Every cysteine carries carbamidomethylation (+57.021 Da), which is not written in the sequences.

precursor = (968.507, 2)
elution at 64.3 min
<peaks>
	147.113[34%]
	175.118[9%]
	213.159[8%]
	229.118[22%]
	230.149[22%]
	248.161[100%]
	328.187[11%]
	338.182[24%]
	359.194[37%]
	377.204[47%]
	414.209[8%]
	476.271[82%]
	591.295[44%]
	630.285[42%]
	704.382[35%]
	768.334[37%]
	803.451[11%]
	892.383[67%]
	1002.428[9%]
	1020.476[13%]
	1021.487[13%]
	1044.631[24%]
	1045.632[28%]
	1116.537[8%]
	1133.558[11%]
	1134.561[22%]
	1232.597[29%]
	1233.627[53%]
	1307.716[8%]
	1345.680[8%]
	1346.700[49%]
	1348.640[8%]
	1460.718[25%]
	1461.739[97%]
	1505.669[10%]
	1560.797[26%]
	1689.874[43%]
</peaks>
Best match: AGERTDFDKLVLDVETK [99%]
Mods: none
Chemical formula: C84H138N22O30
Intensity explained: 59%
Cleavages seen: 11 of 16
From protein: DNA-directed RNA polymerase subunit alpha (NMQ05_14460, A0ACD4B485)
Residues the ladder does not order: A1-R4, T5-D6, F7-D8
Ions assigned: 147.11 = y1; 213.16 = internal LV; 229.12 = internal LD; 230.15 = y2-18; 248.16 = y2; 328.19 = internal VLD; 359.19 = y3-18; 377.20 = y3; 414.21 = b4; 476.27 = y4; 591.30 = y5; 630.29 = b6; 704.38 = y6; 803.45 = y7; 892.38 = b8; 1020.48 = b9; 1021.49 = b9 13C; 1044.63 = y9; 1045.63 = y9 13C; 1116.54 = b10-17; 1133.56 = b10

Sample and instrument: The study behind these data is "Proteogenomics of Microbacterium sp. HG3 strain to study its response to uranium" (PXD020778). This sample is of Microbacterium sp. origin. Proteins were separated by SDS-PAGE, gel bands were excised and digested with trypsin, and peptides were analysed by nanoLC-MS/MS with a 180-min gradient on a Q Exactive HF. Sample details: strain: HG3. Proteins were digested with trypsin. The mass spectrometer was Q Exactive HF.